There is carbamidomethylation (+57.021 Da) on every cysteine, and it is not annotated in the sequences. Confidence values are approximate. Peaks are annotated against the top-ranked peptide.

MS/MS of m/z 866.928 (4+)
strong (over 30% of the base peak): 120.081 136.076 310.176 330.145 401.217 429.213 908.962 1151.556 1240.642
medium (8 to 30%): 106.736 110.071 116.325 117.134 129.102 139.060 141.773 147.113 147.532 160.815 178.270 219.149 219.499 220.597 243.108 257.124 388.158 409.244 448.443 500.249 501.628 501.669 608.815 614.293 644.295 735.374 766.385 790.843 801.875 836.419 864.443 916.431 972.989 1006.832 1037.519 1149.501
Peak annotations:
110.071	Imm-H
120.081	Imm-F
129.102	y1-H2O
136.076	Imm-Y
147.113	y1
243.108	int. GGAG
257.124	int. AGGA
310.176	y2
330.145	b3
401.217	a4
409.244	y3
429.213	b4
500.249	b5
614.293	b7
735.374	y5
836.419	y6
1151.556	y9
1240.642	y21^2
Possible peptides:
  [-17.0265]-QAFVAGGAGGGEPPHVPHHISDVLSDITYYVYK - 0.90
PTMs: cyclisation to pyroglutamate on the N-terminus
Calculated monoisotopic mass: 3463.6837 Da
Intensity explained: 57%
Bonds covered: 11 of 32
Species: Homo sapiens
Residues whose order the peaks leave open: Q1-F3, A8-E12, P13-L24, S25-I27

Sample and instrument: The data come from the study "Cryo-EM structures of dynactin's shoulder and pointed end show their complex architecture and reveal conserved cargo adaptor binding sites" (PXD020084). The biological material was derived from Homo sapiens. Sample details: run type: fraction series; material: purified dynactin complex from brain; treatment: BS3 crosslinking; dose: 1.5 mM BS3; time: 2 hours crosslinking at 4 °C; extract: strong cation exchange crosslink enrichment; fraction: SCX fractions 24-27. The enzyme used for digestion was trypsin. Tandem mass spectra were obtained on Orbitrap Fusion Lumos.